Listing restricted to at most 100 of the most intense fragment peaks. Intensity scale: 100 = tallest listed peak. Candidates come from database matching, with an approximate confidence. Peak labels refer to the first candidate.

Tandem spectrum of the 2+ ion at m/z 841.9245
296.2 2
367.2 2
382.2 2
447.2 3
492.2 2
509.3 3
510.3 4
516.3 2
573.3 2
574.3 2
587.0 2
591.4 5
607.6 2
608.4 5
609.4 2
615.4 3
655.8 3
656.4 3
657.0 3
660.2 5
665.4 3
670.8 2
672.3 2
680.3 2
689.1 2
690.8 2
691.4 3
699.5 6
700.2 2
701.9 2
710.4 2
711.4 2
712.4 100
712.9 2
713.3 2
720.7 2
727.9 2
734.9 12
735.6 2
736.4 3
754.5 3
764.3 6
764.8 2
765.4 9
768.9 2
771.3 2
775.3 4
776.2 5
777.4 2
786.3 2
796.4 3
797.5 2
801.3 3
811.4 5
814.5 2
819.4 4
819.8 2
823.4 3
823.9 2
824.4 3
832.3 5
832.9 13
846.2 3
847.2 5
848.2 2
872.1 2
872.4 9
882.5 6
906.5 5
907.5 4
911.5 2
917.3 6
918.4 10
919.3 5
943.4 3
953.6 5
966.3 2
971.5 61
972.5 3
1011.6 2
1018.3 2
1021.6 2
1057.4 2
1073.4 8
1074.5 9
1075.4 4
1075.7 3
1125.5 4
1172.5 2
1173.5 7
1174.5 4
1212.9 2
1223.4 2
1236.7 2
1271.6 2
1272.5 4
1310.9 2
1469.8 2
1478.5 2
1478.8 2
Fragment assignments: y4 (447.2); y6 (615.4); y7 (712.4); y8 (811.4); y9 (882.5); y10 (1011.6); y13^2 (655.8); b6 (672.3); b7 (801.3); b8 (872.4); b9 (971.5); b12 (1236.7); precursor-H2O^2 (832.9); b9+i (972.5)
Candidate: VLC[Carbamidomethyl]EGLEAVPPASANR
Posterior probability: 99%
Lower-ranked matches: nothing close
Mods: carbamidomethylation on C3 | Monoisotopic mass: 1681.8458 Da | Mass error: -6.7 ppm | Intensity explained: 43% | Backbone bonds with an ion: 7 of 15 | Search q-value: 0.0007 | From protein: tRNA-binding domain-containing protein (AB1Y20_011108, A0AB34ILP3) | Organism: Prymnesium parvum | Precursor neutral mass: 1681.834 Da

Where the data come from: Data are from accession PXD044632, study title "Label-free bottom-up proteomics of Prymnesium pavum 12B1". The sample derives from Prymnesium parvum. Sample details: strain: 12B1; material: lyophilized cell pellet; extract: tryptic peptides (urea/SDS lysate). The enzyme used for digestion was trypsin. Fragment spectra were generated by CID and measured on Orbitrap Fusion. MS2 resolution: low (0.5 m/z tolerance).